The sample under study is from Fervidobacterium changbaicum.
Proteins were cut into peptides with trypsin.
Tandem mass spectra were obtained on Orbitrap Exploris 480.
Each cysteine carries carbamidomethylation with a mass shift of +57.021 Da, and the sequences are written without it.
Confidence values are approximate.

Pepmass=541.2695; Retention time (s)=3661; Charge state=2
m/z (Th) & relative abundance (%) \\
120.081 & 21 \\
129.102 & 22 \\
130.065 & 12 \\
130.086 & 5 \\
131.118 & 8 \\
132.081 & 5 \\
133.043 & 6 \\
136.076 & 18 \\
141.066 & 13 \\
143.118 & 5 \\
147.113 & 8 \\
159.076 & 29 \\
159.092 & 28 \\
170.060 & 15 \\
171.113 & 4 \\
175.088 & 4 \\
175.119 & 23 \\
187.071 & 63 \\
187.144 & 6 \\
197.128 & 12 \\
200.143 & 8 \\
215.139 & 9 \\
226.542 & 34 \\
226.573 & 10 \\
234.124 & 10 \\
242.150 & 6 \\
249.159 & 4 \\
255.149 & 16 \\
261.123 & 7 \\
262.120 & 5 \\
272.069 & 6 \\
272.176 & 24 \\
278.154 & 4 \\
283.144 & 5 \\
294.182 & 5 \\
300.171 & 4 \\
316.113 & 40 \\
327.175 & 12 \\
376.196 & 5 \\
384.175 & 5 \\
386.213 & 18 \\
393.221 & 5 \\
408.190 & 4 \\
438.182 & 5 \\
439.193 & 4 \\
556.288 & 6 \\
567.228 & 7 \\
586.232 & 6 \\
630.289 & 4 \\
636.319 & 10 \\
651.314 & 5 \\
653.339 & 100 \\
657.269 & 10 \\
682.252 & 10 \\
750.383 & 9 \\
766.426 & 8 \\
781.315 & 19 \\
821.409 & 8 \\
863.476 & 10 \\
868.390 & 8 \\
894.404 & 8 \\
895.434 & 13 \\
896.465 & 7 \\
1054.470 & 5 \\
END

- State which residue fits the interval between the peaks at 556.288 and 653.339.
  The separation is 97.051, consistent with proline (P) at residue mass 97.053.

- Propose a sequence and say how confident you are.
  GEEIPYFAR
Reliability: high

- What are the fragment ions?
  120.081 (imm. F), 136.076 (imm. Y), 159.076 (a2), 175.119 (y1), 187.071 (b2), 261.123 (internal PY), 316.113 (b3), 327.175 (y5^2), 376.196 (y3-NH3), 393.221 (y3), 408.190 (internal PYF), 556.288 (y4), 636.319 (y5-NH3), 653.339 (y5), 766.426 (y6)
Probable co-eluting peptide: WLVDECMK (2+), giving 147.113 (y1), 278.154 (y2), 300.171 (b2), 438.182 (y3), 567.228 (y4), 682.252 (y5), 781.315 (y6), 894.404 (y7)